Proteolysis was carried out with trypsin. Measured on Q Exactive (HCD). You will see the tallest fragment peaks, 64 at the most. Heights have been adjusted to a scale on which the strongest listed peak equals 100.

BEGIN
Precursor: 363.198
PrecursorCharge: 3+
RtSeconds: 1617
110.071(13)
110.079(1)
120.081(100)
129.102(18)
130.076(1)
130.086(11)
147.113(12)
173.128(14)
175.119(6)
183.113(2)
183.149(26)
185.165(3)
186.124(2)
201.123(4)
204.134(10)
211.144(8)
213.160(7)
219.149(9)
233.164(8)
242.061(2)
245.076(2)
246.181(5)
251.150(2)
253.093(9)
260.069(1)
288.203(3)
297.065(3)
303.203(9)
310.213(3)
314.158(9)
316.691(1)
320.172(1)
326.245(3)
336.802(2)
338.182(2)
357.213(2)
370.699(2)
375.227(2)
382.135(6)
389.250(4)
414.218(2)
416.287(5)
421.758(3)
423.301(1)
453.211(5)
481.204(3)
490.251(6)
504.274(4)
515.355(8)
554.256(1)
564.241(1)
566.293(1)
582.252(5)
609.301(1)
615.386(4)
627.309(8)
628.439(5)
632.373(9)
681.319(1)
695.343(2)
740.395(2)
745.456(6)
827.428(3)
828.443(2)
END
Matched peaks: 110.071: immonium H, 120.081: immonium F, 129.102: y1-H2O, 130.086: y1-NH3, 147.113: y1, 173.128: LS-CO internal, 183.113: LS-H2O internal, 201.123: LS internal, 233.164: a2, 245.076: DE internal, 246.181: y2, 251.150: LH internal, 253.093: HD internal, 314.158: y5 2+, 320.172: SLH-H2O internal, 338.182: SLH internal, 357.213: y3-H2O, 370.699: y6 2+, 375.227: y3, 382.135: HDE internal, 414.218: y7 2+, 453.211: SLHD internal, 481.204: HDEV internal, 490.251: y4, 609.301: y5-H2O, 627.309: y5, 695.343: b6-H2O, 740.395: y6, 827.428: y7
Leading candidate: FLSLHDEVK
Confidence in the match: very strong, 99%
Theoretical neutral mass: 1086.5710 Da | Intensity explained: 62% | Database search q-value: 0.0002 | Measured neutral mass: 1086.572 Da | Residues the ladder does not order: F1-L2